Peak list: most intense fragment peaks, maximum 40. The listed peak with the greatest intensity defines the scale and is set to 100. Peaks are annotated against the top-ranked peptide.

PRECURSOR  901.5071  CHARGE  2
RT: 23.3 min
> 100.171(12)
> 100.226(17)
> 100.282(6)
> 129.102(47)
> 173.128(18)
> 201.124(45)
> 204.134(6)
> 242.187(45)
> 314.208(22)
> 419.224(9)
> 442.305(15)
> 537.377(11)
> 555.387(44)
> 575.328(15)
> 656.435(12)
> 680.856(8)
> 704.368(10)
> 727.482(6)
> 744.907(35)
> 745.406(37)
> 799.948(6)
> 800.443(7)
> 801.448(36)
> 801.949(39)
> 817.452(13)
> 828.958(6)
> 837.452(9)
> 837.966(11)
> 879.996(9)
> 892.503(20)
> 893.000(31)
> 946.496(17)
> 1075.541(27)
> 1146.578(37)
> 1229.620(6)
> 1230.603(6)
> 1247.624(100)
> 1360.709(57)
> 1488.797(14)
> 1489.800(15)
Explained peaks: y(1)-H2O (129.10) | a(2) (173.13) | b(2) (201.12) | y(2) (204.13) | int. IK (242.19) | b(3) (314.21) | y(4) (419.22) | b(4) (442.31) | b(5)-H2O (537.38) | b(5) (555.39) | y(5) (575.33) | b(6) (656.44) | y(12) 2+ (680.86) | y(6) (704.37) | b(7) (727.48) | y(13) 2+ (744.91) | y(13) 2+ isotope (745.41) | b(14) 2+ (799.95) | y(14) 2+ (801.45) | y(14) 2+ isotope (801.95) | y(7) (817.45) | precursor-H2O 2+ (892.50) | precursor-NH3 2+ (893.00) | y(8) (946.50) | y(9) (1075.54) | y(10) (1146.58) | y(11)-H2O (1229.62) | y(11)-NH3 (1230.60) | y(11) (1247.62) | y(12) (1360.71) | y(13) (1488.80) | y(13) isotope (1489.80)
ID: TVIKITAEELERSQGK - confident
PTMs: none | Formula: C77H136N22O27 | Theoretical neutral mass: 1800.9945 Da | Share of listed intensity explained: 91% | Backbone bonds with an ion: 12 of 15 | Source protein: TonB-dependent receptor plug (Celly_0153, F0RGG3) | Protein's organism: Cellulophaga lytica | Precursor neutral mass: 1801.000 Da | Residues the ladder does not order: T1-V2, S13-Q14, G15-K16

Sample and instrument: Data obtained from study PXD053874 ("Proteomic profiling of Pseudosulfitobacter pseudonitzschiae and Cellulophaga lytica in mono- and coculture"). Species listed for the study: Cellulophaga lytica and Pseudosulfitobacter pseudonitzschiae. Experimental condition: material: cells from agar colonies; medium: RMAR agar (1.2% agar). The sample was digested using trypsin. The mass spectrometer used was Orbitrap Exploris 480, with HCD as the fragmentation method.